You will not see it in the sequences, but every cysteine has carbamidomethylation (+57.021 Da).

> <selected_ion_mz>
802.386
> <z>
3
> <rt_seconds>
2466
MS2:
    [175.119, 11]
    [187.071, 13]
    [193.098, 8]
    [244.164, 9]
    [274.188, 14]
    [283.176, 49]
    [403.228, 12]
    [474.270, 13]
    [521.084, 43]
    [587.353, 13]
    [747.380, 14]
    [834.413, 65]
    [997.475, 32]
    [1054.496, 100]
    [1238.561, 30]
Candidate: DADGGPGKPISEGGLGYSCLAEVR
Chance of being right: 90%
Lower-ranked matches: none
Mods: only the fixed ones
Formula: C101H161N29O37S
Monoisotopic mass: 2404.1329 Da
Matched intensity: 86%
Protein match: Fumarylacetoacetase superfamily protein (CCNA_02614, A0A0H3CB03)
Precursor neutral mass: 2404.136 Da
Order not shown by the fragments: D1-A2, D3-G14
Marked peaks: y1 at 175.119 | b2 at 187.071 | y2 at 274.188 | int(PGK) at 283.176 | y3 at 403.228 | y4 at 474.270 | y5 at 587.353 | y6 at 747.380 | y7 at 834.413 | y8 at 997.475 | y9 at 1054.496 | b14 at 1238.561

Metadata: The sample under study is from Caulobacter vibrioides. Formaldehyde-crosslinked cells grown in M2G with xylose were lysed (French press, Triton X-100), anti-FLAG magnetic bead pull-down, on-bead trypsin digestion, C18 cleanup, LC-MS/MS on Q Exactive Plus. The sample: strain: NA1000 derivative; material: cells; extract: anti-FLAG co-immunoprecipitation after formaldehyde crosslinking. Protein digestion was performed with trypsin. How were the spectra acquired? On Q Exactive Plus, using HCD.